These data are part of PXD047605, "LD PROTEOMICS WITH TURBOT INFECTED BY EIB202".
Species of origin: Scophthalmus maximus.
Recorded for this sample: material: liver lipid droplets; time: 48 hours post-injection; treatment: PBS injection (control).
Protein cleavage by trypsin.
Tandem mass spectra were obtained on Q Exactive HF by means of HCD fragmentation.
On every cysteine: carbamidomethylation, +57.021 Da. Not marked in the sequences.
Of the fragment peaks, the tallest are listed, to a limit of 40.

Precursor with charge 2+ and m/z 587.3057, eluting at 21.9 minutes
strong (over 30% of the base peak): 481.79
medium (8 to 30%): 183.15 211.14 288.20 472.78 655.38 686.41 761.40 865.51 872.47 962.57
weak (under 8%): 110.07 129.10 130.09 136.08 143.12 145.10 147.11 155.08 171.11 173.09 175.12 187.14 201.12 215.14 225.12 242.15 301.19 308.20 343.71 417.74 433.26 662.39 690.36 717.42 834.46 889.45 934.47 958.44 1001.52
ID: ATEGEPTDLIK (fairly confident, 90%)
Chemical formula: C50H84N12O20
Cleavages seen: 4 of 10
Protein match: Transmembrane protein 205 (tmem205, A0A2U9CQM2)
Location: 2-12
Residues the ladder does not order: A1-T2, G4-E5, P6-I10
Marked peaks: 129.10 = y(1)-H2O, 130.09 = y(1)-NH3, 145.10 = a(2), 147.11 = y(1), 155.08 = b(2)-H2O, 173.09 = b(2), 343.71 = y(6)++, 686.41 = y(6), 872.47 = y(8), 1001.52 = y(9)